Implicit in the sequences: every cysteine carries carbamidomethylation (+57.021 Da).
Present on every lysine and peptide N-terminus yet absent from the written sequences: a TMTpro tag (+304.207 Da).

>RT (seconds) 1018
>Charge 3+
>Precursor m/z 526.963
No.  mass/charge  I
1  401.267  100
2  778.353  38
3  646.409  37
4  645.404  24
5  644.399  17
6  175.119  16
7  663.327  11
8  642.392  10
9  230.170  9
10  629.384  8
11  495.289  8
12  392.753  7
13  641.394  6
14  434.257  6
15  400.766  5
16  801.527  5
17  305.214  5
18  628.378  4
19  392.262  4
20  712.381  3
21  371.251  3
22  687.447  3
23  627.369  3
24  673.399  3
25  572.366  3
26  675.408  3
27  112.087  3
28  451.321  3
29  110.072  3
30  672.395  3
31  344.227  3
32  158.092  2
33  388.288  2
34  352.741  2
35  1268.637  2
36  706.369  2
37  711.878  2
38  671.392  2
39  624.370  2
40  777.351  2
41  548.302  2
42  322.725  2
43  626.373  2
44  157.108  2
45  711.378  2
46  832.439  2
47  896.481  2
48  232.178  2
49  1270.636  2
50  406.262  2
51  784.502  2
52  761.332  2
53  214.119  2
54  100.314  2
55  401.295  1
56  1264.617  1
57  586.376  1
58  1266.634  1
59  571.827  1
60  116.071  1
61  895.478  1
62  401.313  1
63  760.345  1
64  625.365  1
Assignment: ENDDPPKR
Probability correct: 99%
Mods: only the fixed ones; Intensity explained: 51%; Bonds covered: 6 of 7; Residues the ladder does not order: P6-K7
Fragment matches:
y1	175.12
y3^2+	352.74
y4	801.53
y4^2+	401.27
b1	434.26
b2	548.30
b3	663.33
b4	778.35
y1-H2O	157.11
y1-NH3	158.09
y3-NH3	687.45
y3-NH3^2+	344.23
y4-NH3	784.50
y4-NH3^2+	392.75
b4-H2O	760.35
b4-NH3	761.33
a1	406.26
R-NH3 immonium	112.09
intact tag	305.21

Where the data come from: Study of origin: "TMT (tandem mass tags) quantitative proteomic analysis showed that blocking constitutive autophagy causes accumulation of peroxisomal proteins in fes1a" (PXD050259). Sample from Arabidopsis thaliana. The sample: material: seedlings; medium: MS solid medium. Proteins were cut into peptides with trypsin. For these measurements the instrument was Q Exactive HF and fragmentation was done by HCD.